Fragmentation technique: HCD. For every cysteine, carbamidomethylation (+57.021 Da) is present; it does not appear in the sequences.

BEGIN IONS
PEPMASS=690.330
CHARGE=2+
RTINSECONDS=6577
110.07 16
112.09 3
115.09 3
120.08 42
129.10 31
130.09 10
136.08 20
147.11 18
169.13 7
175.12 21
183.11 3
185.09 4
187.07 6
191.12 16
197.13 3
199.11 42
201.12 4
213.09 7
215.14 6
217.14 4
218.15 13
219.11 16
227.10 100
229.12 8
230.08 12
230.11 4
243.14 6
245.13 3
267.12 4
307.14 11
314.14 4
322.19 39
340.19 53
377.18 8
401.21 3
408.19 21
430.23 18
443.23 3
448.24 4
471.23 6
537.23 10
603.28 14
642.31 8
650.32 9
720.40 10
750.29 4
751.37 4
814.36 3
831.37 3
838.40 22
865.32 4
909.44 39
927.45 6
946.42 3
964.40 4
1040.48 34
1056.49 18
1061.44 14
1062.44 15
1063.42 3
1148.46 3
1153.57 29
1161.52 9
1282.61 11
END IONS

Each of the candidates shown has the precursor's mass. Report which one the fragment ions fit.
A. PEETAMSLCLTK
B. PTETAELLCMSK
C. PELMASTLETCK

Choose C, PELMASTLETCK.

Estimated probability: 99%
What each peak is: 147.11 is y1, 307.14 is y2, 408.19 is y3, 537.23 is y4, 650.32 is y5, 751.37 is y6, 838.40 is y7, 909.44 is y8, 1040.48 is y9, 1153.57 is y10, 1282.61 is y11, 227.10 is b2, 340.19 is b3, 471.23 is b4, 129.10 is y1-H2O, 130.09 is y1-NH3, 199.11 is a2, 443.23 is a4, 197.13 is TL-H2O internal, 215.14 is TL internal, 217.14 is LM-CO internal, 243.14 is EL internal, 245.13 is LM internal